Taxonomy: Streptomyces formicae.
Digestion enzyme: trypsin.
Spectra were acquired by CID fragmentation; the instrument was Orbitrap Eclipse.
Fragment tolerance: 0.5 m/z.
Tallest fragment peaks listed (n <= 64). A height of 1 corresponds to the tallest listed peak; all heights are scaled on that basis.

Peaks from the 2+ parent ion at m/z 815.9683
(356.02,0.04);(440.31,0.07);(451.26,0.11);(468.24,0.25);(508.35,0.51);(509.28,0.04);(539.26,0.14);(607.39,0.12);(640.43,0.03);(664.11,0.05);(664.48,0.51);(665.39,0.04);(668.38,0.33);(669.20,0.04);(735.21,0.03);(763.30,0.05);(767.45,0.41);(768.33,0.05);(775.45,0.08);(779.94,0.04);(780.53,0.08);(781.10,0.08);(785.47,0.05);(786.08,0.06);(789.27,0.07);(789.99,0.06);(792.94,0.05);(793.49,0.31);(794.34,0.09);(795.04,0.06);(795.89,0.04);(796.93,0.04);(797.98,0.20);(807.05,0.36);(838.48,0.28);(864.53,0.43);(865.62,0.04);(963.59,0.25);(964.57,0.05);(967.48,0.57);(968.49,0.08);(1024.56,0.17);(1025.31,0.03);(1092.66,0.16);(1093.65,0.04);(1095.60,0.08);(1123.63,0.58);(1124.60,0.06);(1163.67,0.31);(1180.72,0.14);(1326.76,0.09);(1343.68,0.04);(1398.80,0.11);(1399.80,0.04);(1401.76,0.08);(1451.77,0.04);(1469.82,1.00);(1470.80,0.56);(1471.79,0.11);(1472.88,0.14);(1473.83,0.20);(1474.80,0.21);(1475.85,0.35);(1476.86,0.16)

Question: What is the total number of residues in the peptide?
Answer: Residue count: 10.

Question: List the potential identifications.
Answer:
1. (tmtpro)-YAEVAEGVGK(tmtpro) | secure

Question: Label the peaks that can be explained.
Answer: 1123.63 b8; 967.48 b6; 508.35 y2; 664.48 y4; 864.53 y6; 767.45 b4; 807.05 precursor-H2O^2; 668.38 b3; 1163.67 y9; 793.49 y5; 838.48 b5; 468.24 b1; 963.59 y7; 1024.56 b7; 1092.66 y8; 539.26 b2; 1180.72 b9; 607.39 y3; 451.26 y1; 794.34 y5 13C; 775.45 y5-H2O; 968.49 b6 13C; 1095.60 a8; 440.31 a1; 1124.60 b8 13C; 768.33 b4 13C; 964.57 y7 13C; 665.39 y4 13C; 669.20 b3 13C; 1093.65 y8 13C; 865.62 y6 13C; 509.28 y2 13C; 640.43 a3